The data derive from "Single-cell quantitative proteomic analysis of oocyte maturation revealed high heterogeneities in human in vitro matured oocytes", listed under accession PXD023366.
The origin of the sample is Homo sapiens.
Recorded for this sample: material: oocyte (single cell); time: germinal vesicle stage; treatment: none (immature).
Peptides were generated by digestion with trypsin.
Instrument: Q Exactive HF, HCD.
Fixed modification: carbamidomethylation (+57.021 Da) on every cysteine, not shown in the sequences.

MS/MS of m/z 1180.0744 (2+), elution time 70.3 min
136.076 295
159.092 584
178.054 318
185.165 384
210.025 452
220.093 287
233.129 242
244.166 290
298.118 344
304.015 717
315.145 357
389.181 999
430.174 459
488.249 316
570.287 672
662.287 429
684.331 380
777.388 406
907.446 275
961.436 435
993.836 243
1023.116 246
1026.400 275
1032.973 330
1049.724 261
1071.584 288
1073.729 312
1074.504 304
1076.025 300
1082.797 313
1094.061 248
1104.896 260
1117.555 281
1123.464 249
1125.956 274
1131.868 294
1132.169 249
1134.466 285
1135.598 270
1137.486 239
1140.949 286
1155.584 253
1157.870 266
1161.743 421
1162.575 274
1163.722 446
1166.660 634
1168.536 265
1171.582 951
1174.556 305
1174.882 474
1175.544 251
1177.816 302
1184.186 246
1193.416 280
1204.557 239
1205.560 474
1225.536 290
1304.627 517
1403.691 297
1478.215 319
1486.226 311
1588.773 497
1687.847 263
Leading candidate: WQDLEVGQVVMLNYNPDNPK
Certainty: confident, 99%
Mods: none
Calculated monoisotopic mass: 2358.1314 Da
Precursor error: +1.2 ppm
Intensity explained: 25%
Protein: E3 ubiquitin-protein ligase UHRF1 (UHRF1, Q96T88)
Species: Homo sapiens
Order not shown by the fragments: W1-Q2, L4-E5, G7-Q8, M11-L12, N13-Y14, P16-N18, P19-K20
Annotation:
244.17 → y2 +PK
570.29 → y5 +PDN
684.33 → y6 +N
961.44 → y8 +NY
1205.56 → y10 +ML
1304.63 → y11 +V
1403.69 → y12 +V
1588.77 → y14 +GQ
1687.85 → y15 +V
315.15 → b2 +WQ
430.17 → b3 +D
298.12 → b2-NH3
136.08 → imm Y
159.09 → imm W